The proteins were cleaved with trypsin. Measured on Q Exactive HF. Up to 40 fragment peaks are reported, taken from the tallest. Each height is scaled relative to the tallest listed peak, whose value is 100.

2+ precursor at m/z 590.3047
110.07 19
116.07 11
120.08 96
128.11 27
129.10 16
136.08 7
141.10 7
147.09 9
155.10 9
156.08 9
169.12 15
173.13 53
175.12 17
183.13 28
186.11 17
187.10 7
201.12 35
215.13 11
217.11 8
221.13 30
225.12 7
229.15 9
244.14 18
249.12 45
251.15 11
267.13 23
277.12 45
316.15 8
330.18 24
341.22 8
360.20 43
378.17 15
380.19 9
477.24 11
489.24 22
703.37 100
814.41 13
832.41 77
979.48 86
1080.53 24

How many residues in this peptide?
It contains 10 residues.

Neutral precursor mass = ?
With 1.00728 as the proton mass, (m/z − 1.00728) × 2 = 1178.595 Da.

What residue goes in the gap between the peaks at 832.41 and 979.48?
gap=147.07; residue=phenylalanine (F); residue mass=147.07

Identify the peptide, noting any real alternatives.
VTFEITEGQR
How sure: confident, 99%
Next best: n/a

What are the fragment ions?
120.08 immonium F | 173.13 a2 | 175.12 y1 | 201.12 b2 | 221.13 internal-TF-CO | 249.12 internal-TF | 277.12 internal-FE | 330.18 b3-H2O | 360.20 y3 | 378.17 internal-TFE | 477.24 b4 | 489.24 y4 | 703.37 y6 | 814.41 y7-H2O | 832.41 y7 | 979.48 y8 | 1080.53 y9